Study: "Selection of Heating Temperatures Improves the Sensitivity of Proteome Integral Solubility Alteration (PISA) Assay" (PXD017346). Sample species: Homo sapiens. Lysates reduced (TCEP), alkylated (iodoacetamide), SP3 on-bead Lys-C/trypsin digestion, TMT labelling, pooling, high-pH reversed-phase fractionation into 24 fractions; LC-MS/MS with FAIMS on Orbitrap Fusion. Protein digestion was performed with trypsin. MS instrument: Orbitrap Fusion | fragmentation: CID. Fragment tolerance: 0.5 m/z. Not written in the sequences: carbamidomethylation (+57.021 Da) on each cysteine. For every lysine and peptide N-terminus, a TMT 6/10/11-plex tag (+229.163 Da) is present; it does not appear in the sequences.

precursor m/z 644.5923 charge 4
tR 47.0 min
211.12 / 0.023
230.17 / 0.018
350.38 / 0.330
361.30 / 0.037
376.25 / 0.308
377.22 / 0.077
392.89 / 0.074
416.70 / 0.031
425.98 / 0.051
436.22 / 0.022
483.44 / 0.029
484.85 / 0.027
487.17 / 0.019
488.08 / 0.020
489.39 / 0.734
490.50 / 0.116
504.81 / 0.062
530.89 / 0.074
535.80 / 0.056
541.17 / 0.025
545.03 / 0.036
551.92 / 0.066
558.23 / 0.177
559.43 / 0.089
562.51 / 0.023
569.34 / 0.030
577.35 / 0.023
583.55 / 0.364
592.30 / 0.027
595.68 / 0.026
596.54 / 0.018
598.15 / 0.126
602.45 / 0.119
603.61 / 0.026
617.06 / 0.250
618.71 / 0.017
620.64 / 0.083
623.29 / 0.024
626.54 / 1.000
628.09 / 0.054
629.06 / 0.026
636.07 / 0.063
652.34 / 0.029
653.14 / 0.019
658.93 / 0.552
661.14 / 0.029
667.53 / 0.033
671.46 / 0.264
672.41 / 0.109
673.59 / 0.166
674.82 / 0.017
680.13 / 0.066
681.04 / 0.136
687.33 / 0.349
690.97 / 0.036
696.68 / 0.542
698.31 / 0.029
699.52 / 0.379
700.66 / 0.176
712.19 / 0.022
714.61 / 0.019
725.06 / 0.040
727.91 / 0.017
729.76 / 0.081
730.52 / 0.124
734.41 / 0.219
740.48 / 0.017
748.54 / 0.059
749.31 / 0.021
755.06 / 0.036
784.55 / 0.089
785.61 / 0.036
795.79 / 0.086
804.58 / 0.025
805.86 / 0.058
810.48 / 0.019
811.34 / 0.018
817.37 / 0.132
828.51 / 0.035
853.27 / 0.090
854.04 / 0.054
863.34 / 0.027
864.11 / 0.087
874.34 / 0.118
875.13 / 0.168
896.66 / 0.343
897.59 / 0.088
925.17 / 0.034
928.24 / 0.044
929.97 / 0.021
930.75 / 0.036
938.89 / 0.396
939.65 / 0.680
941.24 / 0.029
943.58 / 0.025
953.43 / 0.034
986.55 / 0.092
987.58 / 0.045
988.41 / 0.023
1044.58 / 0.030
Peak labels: 489.39 [y2], 938.89 [b14^2+], 699.52 [y4], 896.66 [y13^2+], 350.38 [y4^2+], 376.25 [y1], 671.46 [b4 or y9-18^2+], 558.23 [b3], 700.66 [y4 iso1], 598.15 [y13^3+], 602.45 [y3], 874.34 [b13^2+], 490.50 [y2 iso1], 986.55 [b7], 853.27 [y12^2+], 784.55 [b5], 795.79 [y11^2+], 729.76 [y10^2+], 377.22 [y1 iso1], 785.61 [b5 iso1], 828.51 [y5], 603.61 [y3 iso1]
Sequence: NVDLLSDMVQEHDEPILK + a sodium ion in place of a proton (+21.982 Da) (site open) (0.90)
Protein match: Nucleosome assembly protein 1-like 1 (NAP1L1, P55209)